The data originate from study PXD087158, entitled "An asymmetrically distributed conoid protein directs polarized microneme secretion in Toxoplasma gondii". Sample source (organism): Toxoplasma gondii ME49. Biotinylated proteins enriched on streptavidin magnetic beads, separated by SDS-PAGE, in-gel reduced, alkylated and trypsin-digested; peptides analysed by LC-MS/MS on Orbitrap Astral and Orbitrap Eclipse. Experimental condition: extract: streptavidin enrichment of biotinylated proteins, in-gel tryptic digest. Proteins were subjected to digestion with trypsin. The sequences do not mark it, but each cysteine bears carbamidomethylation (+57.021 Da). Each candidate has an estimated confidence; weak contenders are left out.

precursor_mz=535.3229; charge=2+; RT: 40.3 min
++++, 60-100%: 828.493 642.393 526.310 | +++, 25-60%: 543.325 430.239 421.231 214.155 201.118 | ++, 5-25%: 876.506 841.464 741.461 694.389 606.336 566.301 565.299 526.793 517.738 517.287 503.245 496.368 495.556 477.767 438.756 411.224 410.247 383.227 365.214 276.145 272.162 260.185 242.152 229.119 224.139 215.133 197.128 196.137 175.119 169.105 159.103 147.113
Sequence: QLSVVISAPR [very strong]
Monoisotopic mass: 1068.6291 Da
Matched intensity: 44%
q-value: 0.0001
Protein: Chorein N-terminal domain-containing protein (TGME49_291180, S8F0C5)
Protein positions: 4290-4299
Protein's organism: Toxoplasma gondii
Neutral mass: 1068.631 Da
Stretches of unproven order: Q1-L2, S7-P9
Fragment ions: y1 (175.12); a2 (214.16); b2-H2O (224.14); b2 (242.15); internal ISA (272.16); b4-NH3 (411.22); y4 (430.24); y5 (543.33); y6 (642.39); y7 (741.46); y8 (828.49)